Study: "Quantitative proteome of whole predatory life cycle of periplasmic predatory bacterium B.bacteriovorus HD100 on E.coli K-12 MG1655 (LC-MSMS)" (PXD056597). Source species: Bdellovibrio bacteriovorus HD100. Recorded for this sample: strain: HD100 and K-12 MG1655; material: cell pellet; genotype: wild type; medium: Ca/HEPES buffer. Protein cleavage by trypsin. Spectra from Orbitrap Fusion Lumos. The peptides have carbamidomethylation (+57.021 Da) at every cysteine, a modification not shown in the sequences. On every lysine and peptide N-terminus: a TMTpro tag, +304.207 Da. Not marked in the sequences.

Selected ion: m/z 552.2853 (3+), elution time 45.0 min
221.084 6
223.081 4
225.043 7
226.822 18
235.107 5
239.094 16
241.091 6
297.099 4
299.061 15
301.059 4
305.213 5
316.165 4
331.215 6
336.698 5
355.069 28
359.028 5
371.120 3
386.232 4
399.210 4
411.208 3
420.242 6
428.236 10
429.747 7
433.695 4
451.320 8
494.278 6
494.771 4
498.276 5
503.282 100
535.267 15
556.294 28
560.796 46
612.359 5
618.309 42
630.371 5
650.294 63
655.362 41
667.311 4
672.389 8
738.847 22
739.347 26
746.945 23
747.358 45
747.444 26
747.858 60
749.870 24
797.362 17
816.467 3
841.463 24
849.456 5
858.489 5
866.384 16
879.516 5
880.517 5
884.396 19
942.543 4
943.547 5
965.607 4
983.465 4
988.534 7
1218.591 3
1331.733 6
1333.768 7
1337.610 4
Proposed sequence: DDDFSVVQNRR - 99%
Molecular formula: C63[13C]7H112N20[15N]2O24
Precursor error: -3.3 ppm
Bond coverage: 7 of 10
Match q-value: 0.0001
Protein match: Outer membrane protein beta-barrel domain-containing protein (Bd1475, Q6MMZ4)
Location: 48-58
Neutral mass: 1653.834 Da
Ion assignments: 235.107: internal FS, 305.213: intact tag, 331.215: y2, 336.698: y5(2+), 386.232: y6(2+), 399.210: internal QNR, 420.242: b1, 428.236: y3-NH3, 429.747: y7(2+), 494.278: y8-H2O(2+), 494.771: y8-NH3(2+), 498.276: internal VQNR, 503.282: y8(2+), 535.267: b2, 556.294: y4-NH3, 560.796: y9(2+), 618.309: y10(2+), 650.294: b3, 655.362: y5-NH3, 672.389: y5, 797.362: b4, 841.463: y7-NH3, 858.489: y7, 866.384: b5-H2O, 884.396: b5, 983.465: b6, 988.534: y8-NH3, 1218.591: y10-NH3